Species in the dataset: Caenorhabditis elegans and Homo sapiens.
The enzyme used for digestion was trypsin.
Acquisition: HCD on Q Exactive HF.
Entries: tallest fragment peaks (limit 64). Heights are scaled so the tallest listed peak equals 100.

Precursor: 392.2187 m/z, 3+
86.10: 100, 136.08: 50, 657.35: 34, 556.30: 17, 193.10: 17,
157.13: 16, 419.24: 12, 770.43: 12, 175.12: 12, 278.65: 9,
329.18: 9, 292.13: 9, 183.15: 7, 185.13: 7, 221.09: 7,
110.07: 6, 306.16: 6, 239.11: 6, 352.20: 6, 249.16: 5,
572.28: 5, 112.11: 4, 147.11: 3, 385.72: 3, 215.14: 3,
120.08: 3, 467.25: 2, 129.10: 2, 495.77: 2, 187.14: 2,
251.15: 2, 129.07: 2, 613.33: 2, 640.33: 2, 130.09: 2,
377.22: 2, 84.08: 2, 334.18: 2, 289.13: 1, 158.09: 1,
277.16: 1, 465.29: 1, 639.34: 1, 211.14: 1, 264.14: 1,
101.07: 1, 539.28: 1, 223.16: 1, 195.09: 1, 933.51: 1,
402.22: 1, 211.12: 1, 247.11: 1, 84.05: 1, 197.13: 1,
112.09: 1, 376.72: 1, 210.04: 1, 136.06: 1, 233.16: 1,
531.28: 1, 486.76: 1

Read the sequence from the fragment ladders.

The neutral mass is 1173.634 Da for the 3+ precursor at m/z 392.2187.

From the C-terminus, the y series, with water plus one proton (19.018) as its origin:
y1 175.12: +156.10 = R
y2 306.16: +131.04 = M
y3 419.24: +113.08 = L/I
y4 556.30: +137.06 = H
y5 657.35: +101.05 = T
y6 770.43: +113.08 = L/I
y7 933.51: +163.08 = Y
The whole peptide (MH+) lies 241.13 above the last y ion, matching maybe L/I + Q; order not shown

The steps fix (241.13 Da)YLTHLMR, where a mass stands for residues that they leave open. L stands for leucine or isoleucine, which have the same mass.

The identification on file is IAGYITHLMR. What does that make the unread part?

- IAG: calculated 241.143, observed 241.13
Calculated mass 1173.633 Da; observed 1173.634 Da.

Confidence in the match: 99%
Fragment annotation: {"86.10": "imm(L/I)", "101.07": "internal AG-CO", "110.07": "imm(H)", "112.09": "imm(R-NH3)", "129.07": "internal AG", "136.08": "imm(Y)", "157.13": "a2", "158.09": "y1-NH3", "175.12": "y1", "185.13": "b2", "187.14": "internal IT-CO", "193.10": "internal GY-CO", "197.13": "internal IT-H2O", "211.12": "internal TH-CO", "215.14": "internal IT", "221.09": "internal GY", "223.16": "internal HL-CO", "239.11": "internal TH", "249.16": "internal YI-CO", "251.15": "internal HL", "277.16": "internal YI", "278.65": "y4++", "289.13": "y2-NH3", "292.13": "internal AGY", "306.16": "y2", "329.18": "y5++", "352.20": "internal ITH", "376.72": "y6-H2O++", "385.72": "y6++", "402.22": "y3-NH3", "419.24": "y3", "465.29": "internal ITHL", "467.25": "y7++", "486.76": "y8-H2O++", "495.77": "y8++", "531.28": "y9++", "539.28": "y4-NH3", "556.30": "y4", "639.34": "y5-H2O", "640.33": "y5-NH3", "657.35": "y5", "770.43": "y6", "933.51": "y7"}